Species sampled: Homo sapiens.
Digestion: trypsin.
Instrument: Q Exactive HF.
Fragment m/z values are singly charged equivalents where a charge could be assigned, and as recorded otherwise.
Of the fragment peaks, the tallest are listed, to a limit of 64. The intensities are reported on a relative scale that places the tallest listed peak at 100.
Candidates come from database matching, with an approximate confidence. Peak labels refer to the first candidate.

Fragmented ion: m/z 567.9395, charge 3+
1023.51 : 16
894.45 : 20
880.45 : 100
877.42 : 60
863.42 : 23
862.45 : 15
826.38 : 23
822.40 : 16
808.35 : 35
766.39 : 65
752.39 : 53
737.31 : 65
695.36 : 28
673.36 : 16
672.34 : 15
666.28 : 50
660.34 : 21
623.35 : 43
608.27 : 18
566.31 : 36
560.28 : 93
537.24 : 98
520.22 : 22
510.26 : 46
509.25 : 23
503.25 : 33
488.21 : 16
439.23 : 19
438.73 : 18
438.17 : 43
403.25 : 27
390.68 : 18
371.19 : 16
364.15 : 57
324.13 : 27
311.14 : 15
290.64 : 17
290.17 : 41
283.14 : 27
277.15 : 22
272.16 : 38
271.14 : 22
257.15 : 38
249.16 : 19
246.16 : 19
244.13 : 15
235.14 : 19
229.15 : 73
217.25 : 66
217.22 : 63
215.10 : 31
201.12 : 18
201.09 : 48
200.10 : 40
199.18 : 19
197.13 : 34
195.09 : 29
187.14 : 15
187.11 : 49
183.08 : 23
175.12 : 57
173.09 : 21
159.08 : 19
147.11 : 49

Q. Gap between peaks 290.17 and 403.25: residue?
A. Observed 113.08, residue mass 113.08, matched to leucine or isoleucine (L/I).

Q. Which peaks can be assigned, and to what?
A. 537.24 [b(5)], 737.31 [b(7)], 766.39 [y(6)], 877.42 [y(7)-NH3], 364.15 [internal-AEY], 666.28 [b(6)], 147.11 [y(1)], 438.17 [b(4)], 290.17 [y(2)], 272.16 [y(2)-H2O], 566.31 [y(4)], 808.35 [b(8)], 195.09 [b(2)], 695.36 [y(5)], 324.13 [b(3)], 403.25 [y(3)], 509.25 [a(5)], 520.22 [b(5)-NH3], 894.45 [y(7)], 439.23 [y(7)-H2O 2+ isotope], 438.73 [y(7)-H2O 2+], 371.19 [internal-VEAA]

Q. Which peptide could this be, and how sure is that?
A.
* GHENVEAAQAEYIE(+14.02)K (fairly confident, 90%)

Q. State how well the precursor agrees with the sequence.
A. Taking 567.9408 as the calculated m/z, the error equals -2.3 ppm.

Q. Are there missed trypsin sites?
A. None.

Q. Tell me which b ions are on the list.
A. b2, b3, b4, b5, b6, b7 and b8.